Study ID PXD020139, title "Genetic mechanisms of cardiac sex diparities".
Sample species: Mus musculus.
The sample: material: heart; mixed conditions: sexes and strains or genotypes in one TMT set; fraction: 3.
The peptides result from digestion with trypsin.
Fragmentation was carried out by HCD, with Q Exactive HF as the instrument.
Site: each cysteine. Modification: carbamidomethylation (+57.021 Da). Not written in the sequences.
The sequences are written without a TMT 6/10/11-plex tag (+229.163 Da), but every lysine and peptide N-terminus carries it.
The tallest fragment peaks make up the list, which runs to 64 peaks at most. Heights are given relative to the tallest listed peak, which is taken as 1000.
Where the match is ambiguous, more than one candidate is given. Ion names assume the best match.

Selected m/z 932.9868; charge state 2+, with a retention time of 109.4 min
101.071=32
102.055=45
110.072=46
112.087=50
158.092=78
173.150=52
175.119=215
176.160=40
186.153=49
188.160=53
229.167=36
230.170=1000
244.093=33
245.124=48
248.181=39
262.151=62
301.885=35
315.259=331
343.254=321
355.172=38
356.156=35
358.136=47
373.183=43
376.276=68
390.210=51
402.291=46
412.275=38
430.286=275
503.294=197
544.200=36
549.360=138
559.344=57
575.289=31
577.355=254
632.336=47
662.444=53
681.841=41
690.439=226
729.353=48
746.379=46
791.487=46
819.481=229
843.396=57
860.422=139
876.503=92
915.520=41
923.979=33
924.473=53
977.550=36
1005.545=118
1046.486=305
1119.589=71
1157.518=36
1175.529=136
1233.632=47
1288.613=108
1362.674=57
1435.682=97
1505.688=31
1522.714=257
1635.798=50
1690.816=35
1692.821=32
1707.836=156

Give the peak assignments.
175.119  y1
262.151  y2
390.210  y3
503.294  y4
632.336  y5
746.379  y6
860.422  y7
1046.486  y9
1175.529  y10
1288.613  y11
1435.682  y12
1522.714  y13
343.254  b1
430.286  b2
577.355  b3
690.439  b4
819.481  b5
876.503  b6
1005.545  b7
1119.589  b8
1233.632  b9
1362.674  b10
158.092  y1-NH3
245.124  y2-NH3
373.183  y3-NH3
729.353  y6-NH3
843.396  y7-NH3
1157.518  y10-H2O
1505.688  y13-NH3
412.275  b2-H2O
559.344  b3-H2O
315.259  a1
402.291  a2
549.360  a3
662.444  a4
791.487  a5
977.550  a7
923.979  parent-H2O++
924.473  parent-NH3++
244.093  int(EN)
358.136  int(ENN)
101.071  immonium Q
102.055  immonium E
112.087  immonium R-NH3
230.170  tag ion

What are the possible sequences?
1) ISFLEGENNELQSR - 99%